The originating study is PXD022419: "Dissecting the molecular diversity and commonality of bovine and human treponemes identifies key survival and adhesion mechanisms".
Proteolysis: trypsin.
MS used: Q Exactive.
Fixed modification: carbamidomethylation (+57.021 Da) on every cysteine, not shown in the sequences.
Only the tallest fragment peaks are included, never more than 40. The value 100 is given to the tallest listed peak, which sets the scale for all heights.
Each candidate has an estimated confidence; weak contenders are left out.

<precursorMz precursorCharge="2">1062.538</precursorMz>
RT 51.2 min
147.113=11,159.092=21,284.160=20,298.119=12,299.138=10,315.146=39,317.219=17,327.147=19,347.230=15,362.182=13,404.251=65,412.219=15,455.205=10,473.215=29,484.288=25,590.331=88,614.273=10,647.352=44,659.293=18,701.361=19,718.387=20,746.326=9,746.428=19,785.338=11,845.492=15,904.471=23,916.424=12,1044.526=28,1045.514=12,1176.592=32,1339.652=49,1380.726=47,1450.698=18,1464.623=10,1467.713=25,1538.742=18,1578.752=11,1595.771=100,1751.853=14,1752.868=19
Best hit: TSLAGVGAQYDSEVVYHSLK
Estimated confidence: secure
Modifications: none | Share of listed intensity explained: 44% | Bond coverage: 11 of 19 | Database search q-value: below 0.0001 | Order not fixed by the main ion series: T1-A4, G5-V6, D11-E13, S18-L19
Assigned peaks: 147.11 = y1, 347.23 = y3, 484.29 = y4, 647.35 = y5, 845.49 = y7, 1176.59 = y10, 1339.65 = y11, 1467.71 = y12, 1538.74 = y13, 1595.77 = y14, 1751.85 = y16, 1450.70 = y12-NH3, 1578.75 = y14-NH3, 284.16 = b3-H2O, 412.22 = b5-H2O, 1752.87 = y16 isotope